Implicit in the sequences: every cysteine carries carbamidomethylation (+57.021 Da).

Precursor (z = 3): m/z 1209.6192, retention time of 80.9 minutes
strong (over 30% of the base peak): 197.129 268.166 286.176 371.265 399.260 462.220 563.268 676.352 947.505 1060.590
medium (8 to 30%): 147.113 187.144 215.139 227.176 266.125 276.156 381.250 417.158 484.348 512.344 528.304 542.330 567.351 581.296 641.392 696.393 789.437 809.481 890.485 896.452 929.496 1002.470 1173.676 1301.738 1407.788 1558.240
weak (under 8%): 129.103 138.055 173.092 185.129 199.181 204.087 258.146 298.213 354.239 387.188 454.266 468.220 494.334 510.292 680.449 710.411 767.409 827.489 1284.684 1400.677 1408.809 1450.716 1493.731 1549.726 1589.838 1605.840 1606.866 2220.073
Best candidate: LTALIESVLTTHQPTW[+15.9949]DDCQQLLGTLLTGEEK (confidence 0.60) / LTALIESVLTTHQP[+15.9949]TWDDCQQLLGTLLTGEEK (confidence 0.15)
Peak identities for the first candidate:
147.113,y1
276.156,y2
462.220,y4
563.268,y5
676.352,y6
789.437,y7
890.485,y8
947.505,y9
1060.590,y10
1173.676,y11
1301.738,y12
1400.677,y24^2
1493.731,y26^2
1558.240,y27^2
215.139,b2
286.176,b3
399.260,b4
512.344,b5
641.392,b6
827.489,b8
1407.788,b13
129.103,y1-H2O
258.146,y2-H2O
387.188,y3-H2O
929.496,y9-H2O
1002.470,y17-H2O^2
1549.726,y27-NH3^2
197.129,b2-H2O
268.166,b3-H2O
381.250,b4-H2O
494.334,b5-H2O
710.411,b7-H2O
809.481,b8-H2O
187.144,a2
371.265,a4
484.348,a5
173.092,internal TA
185.129,internal AL
199.181,internal LI-CO
227.176,internal LI
266.125,internal HQ
298.213,internal ALI
417.158,internal CQQ
468.220,internal TTHQ

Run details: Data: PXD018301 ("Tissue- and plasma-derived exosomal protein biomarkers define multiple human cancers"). The study's record names Homo sapiens and Mus musculus. Sample details: strain: AsPC-1 (pancreatic cancer cell line); material: exosomes from cell culture supernatant; extract: sequential ultracentrifugation, tryptic digest. Digestion was done with trypsin. Fragment ions were generated by HCD.